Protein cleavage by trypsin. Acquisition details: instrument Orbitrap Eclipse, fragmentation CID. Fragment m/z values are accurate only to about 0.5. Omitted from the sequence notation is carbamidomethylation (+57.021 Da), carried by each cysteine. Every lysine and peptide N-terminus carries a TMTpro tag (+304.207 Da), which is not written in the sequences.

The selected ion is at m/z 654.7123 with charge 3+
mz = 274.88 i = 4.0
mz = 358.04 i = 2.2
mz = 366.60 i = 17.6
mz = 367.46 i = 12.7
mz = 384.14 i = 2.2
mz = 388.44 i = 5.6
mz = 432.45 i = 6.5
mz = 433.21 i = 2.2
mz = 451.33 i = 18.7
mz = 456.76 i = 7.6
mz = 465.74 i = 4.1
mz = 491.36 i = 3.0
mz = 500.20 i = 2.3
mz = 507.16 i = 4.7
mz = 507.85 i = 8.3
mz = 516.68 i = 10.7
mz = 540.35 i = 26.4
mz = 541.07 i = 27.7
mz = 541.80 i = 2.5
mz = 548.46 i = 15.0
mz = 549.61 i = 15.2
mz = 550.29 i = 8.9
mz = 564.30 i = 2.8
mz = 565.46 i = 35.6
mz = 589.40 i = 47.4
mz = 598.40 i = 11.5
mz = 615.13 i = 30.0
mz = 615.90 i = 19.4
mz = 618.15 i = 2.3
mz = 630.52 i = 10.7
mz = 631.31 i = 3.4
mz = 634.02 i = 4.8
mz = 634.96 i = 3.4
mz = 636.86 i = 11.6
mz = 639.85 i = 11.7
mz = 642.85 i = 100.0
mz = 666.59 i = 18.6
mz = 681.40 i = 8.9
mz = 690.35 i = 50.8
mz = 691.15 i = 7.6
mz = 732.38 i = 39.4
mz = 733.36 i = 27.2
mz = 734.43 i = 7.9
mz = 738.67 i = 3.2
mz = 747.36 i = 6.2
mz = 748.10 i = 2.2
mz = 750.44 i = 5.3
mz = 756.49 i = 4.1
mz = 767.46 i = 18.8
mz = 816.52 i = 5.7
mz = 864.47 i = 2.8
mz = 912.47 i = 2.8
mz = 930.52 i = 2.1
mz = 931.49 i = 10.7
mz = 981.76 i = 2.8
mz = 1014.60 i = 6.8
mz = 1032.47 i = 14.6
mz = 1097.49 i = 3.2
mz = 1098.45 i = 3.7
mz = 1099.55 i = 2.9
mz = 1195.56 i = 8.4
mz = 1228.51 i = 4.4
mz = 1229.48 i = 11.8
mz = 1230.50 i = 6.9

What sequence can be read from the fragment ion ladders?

Precursor m/z 654.7123, charge 3+, neutral mass 1961.115 Da.

From a start of water plus a proton (19.018), the y ions read from the C-terminal end:
y1 451.33: +432.31 = K(+304.21)
y2 565.46: +114.13 = N
y3 666.59: +101.13 = T
y4 767.46: +100.87 = T
y5 930.52: +163.06 = Y
Delta mass, final y ion to intact peptide (MH+): 1031.60 = residues left unassigned

b ladder, read from the N-terminal end, beginning with a proton (1.007):
b ion 630.52: +629.51 = residues left unassigned
b ion 816.52: +186.00 = W
b ion 931.49: +114.97 = D
b ion 1032.47: +100.98 = T
b ion 1195.56: +163.09 = Y

Partial sequence: [gap 629.51]WDTYTTNK.

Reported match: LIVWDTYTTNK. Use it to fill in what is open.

629.51 Da is [TMTpro]-LIV, whose residues add up to 629.444.
Calculated mass 1961.112 Da; observed 1961.115 Da.

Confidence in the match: 99%
Annotated peaks: y1+ (451.33); y5++ (465.74); y6++ or b6++ (516.68); y2-NH3+ (548.46); y2+ (565.46); b7-H2O++ (589.40); b7++ (598.40); b3+ (630.52); b8-H2O++ (639.85); y3+ (666.59); b9-H2O++ (690.35); y4-NH3+ (750.44); b10++ (756.49); y4+ (767.46); b4+ (816.52); y5+ (930.52); b5+ (931.49); b6+ (1032.47); b7+ (1195.56)